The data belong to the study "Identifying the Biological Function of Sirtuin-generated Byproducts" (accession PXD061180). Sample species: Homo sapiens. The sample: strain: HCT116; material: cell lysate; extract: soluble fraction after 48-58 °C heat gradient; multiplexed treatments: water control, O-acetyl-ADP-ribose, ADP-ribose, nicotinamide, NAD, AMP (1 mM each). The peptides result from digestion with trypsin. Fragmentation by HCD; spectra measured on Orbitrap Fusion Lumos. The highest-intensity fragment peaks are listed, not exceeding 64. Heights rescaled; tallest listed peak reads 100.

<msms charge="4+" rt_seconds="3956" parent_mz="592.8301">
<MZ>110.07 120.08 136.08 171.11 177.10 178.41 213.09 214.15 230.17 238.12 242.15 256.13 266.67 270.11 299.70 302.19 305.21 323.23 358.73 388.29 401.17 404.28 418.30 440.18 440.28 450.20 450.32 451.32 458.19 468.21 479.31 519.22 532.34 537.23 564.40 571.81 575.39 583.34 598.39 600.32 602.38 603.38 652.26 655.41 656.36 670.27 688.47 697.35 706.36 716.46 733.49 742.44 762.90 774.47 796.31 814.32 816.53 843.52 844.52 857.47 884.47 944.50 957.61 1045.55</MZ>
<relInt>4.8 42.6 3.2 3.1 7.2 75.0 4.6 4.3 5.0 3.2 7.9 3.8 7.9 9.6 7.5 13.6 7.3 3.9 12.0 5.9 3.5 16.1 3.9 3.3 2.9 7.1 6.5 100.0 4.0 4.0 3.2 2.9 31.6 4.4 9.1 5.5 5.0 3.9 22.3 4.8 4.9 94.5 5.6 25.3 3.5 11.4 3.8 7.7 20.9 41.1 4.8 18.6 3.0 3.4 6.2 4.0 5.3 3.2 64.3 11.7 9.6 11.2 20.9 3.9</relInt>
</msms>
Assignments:
mz,ion
451.32,y1+
598.39,y2+
299.70,y2++
655.41,y3+
742.44,y4+
857.47,y5+
944.50,y6+
1045.55,y7+
571.81,y8++
600.32,y9++
706.36,y11++
762.90,y12++
404.28,b1+
532.34,b2+
603.38,b3+
716.46,b4+
844.52,b5+
957.61,b6+
697.35,y11-H2O++
575.39,a3+
688.47,a4+
816.53,a5+
213.09,internal-PD
214.15,internal-LQ-CO
238.12,internal-GPT-H2O
242.15,internal-LQ
256.13,internal-GPT
270.11,internal-PDG
401.17,internal-PTSD
468.21,internal-PDGPT
120.08,imm(F)
305.21,intact tag
Top candidate: (+304.21)-VQALQIPDGPTSDSGFK(+304.21)
Posterior probability: 99%
Competing matches: none
Mods: a TMTpro tag on the N-terminus and a TMTpro tag on K17
Precursor mass error: -0.8 ppm
Explained intensity: 71%
Cleavages seen: 15 of 16
Protein: Importin-9 (IPO9, Q96P70)
Position in protein: 249-265
Species: Homo sapiens
Measured neutral mass: 2367.291 Da
Peptide ends: one end was not made by the enzyme
Order not shown by the fragments: P7-D8